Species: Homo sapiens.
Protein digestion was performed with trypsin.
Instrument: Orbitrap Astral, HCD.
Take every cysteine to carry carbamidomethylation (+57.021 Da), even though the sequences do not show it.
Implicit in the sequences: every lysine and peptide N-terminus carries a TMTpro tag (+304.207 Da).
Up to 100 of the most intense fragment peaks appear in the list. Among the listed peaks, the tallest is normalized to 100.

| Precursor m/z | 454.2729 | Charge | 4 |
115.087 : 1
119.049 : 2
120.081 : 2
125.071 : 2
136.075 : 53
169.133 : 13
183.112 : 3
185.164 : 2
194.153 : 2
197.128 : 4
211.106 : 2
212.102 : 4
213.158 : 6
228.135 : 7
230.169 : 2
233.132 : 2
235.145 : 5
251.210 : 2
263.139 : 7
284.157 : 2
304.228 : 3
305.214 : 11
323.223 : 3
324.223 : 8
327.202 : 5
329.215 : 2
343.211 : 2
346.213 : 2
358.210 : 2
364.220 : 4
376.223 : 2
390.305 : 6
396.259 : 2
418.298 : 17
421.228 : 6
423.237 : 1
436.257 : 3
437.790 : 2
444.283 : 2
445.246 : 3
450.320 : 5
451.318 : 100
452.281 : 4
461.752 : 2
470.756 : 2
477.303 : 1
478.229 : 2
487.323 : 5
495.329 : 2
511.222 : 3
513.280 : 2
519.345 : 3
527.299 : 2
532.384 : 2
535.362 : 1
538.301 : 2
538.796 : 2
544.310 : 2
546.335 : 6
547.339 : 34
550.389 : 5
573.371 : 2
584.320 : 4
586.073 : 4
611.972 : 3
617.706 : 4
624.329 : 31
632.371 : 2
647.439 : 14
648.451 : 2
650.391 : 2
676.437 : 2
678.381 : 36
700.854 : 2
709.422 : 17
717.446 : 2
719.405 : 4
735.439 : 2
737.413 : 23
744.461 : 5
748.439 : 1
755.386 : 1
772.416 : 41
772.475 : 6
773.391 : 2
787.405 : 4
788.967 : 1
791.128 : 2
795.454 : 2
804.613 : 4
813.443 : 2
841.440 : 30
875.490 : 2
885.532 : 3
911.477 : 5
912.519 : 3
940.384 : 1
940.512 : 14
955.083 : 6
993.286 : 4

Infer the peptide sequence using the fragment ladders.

Charge 4+ and m/z 454.2729 put the neutral mass of the precursor at 1813.062 Da.

y ladder from the C-terminus, baseline water + proton = 19.018:
y1 451.318: +432.300 = K(+304.21)
y2 550.389: +99.071 = V
y3 647.439: +97.050 = P
Step from the final y ion to the whole peptide (MH+): 1166.63 = an unread stretch

In the b series, reading runs from the N-terminus and begins at a proton (1.007):
b1 418.298: +417.291 = L/I with the terminal +304.21
b2 547.339: +129.041 = E
b3 678.381: +131.042 = M
b4 841.440: +163.059 = Y
b5 940.512: +99.072 = V

From b 940.512, y 647.439 and the neutral mass: 227.13 = possibly A + R, or L/I + N, or Q + V (order not shown)

Partial sequence: LEMYV[gap 227.13]PVK. L is written for L/I.

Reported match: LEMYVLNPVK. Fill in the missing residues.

Gap 227.13 -> LN (227.127)
The peptide's calculated mass is 1813.067 Da.

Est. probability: 99%
Peaks accounted for: imm(Y) = 136.08 | internal PV-28 = 169.13 | internal VL-28 = 185.16 | internal PV = 197.13 | internal NP = 212.10 | internal VL = 213.16 | internal LN = 228.14 | internal YV-28 = 235.15 | internal YV = 263.14 | tag ion = 305.21 | y3^2 = 324.22 | internal VLN = 327.20 | internal YVL = 376.22 | a1 = 390.31 | b1 = 418.30 | y5^2 = 437.79 | y1 = 451.32 | y6^2 = 487.32 | a2 = 519.35 | b2 = 547.34 | y2 = 550.39 | y3 = 647.44 | a3 = 650.39 | b3 = 678.38 | y4-17 = 744.46 | a4 = 813.44 | b4 = 841.44 | a5 = 912.52 | b5 = 940.51